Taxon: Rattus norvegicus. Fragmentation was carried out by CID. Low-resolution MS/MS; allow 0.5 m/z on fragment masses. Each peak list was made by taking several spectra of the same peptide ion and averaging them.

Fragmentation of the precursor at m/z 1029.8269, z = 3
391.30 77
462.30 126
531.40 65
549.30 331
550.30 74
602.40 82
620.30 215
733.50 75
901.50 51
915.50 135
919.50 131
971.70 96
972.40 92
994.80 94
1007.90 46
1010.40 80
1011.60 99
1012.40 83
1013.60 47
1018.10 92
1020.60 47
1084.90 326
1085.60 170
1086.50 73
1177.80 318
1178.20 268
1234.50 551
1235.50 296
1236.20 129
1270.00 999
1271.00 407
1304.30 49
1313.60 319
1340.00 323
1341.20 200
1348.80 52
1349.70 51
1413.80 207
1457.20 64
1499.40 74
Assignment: Q[Gln->pyro-Glu]SLMQC[Carbamidomethyl]QDFHQLSQDLLLWLASAESR
Confidence: 0.90
Close rivals: nothing close
Mods: cyclisation to pyroglutamate on Q1 and carbamidomethylation on C6
Calculated mass: 3086.4590 Da
Share of listed intensity explained: 60%
Backbone bonds with an ion: 9 of 25
Peak assignments:
b21^2: 1270.00
b20^2: 1234.50
y5: 549.30
b18^2: 1084.90
b22^2: 1313.60
b19^2: 1177.80
y6: 620.30
b24^2: 1413.80
b15^2 or y16^2: 915.50
y8: 919.50
y4: 462.30
b16^2: 972.40
y6-H2O: 602.40
y3: 391.30
y7: 733.50
y5 M+1: 550.30
y5-H2O: 531.40
b25^2: 1457.20
y8-H2O: 901.50